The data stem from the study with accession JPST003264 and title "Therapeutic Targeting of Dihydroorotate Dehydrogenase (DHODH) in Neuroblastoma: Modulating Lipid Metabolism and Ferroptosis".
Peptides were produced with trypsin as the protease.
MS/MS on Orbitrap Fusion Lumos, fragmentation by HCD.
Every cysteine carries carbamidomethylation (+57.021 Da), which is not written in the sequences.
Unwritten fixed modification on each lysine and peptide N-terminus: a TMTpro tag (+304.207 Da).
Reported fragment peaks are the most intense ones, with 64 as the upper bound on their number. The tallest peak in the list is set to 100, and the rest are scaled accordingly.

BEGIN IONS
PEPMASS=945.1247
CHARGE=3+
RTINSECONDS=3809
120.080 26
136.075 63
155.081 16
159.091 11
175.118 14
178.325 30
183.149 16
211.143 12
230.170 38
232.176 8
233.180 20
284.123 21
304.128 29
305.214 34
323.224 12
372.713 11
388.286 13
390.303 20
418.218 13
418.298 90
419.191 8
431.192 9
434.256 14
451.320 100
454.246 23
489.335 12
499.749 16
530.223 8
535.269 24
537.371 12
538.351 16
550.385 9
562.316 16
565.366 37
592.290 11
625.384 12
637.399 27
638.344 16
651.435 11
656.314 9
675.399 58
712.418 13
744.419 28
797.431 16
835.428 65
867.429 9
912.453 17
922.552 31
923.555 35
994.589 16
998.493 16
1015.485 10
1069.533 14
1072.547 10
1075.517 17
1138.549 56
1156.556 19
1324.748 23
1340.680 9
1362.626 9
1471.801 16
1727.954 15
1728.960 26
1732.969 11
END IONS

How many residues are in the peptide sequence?
Peptide length = 19 residues.

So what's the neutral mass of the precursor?
It comes to 2832.352 Da, via (m/z − 1.00728) × 3.

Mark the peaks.
mz,ion
136.075,immonium Y
159.091,immonium W
305.214,cleaved tag
434.256,b_1
451.320,y_1
562.316,b_3
637.399,y_2
675.399,b_4
797.431,y_3
835.428,b_5
912.453,y_4
998.493,b_6
1069.533,b_7
1075.517,y_5
1138.549,b_8-H2O
1156.556,b_8
1340.680,b_10
1362.626,y_8

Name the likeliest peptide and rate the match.
EAGICYASIAMATDYDCWK - 0.90

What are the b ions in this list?
b1, b3, b4, b5, b6, b7, b8 and b10.

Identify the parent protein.
S-methyl-5'-thioadenosine phosphorylase (MTAP, Q13126), residues 207 to 225.